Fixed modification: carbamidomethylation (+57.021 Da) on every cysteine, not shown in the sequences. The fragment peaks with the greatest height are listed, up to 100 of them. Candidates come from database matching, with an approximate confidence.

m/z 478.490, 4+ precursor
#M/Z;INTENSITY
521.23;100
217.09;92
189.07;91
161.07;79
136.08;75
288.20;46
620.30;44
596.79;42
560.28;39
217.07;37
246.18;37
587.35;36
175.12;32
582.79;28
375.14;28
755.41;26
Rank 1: DTSLRVPHGGDGVVCDVK (low)
Fragment annotation: 246.18 is y2 | 375.14 is int VCD | 521.23 is y4 | 596.79 is b12^2 | 620.30 is y5

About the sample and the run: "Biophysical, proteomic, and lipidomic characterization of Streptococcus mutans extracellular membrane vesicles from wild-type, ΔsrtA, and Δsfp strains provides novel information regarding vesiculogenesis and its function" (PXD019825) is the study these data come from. Organism of origin: Streptococcus mutans serotype C. Sample conditions: material: cytoplasmic membrane; medium: Terleckyj defined medium; genotype: srtA deletion. The proteins were cleaved with trypsin. MS used: Q Exactive HF.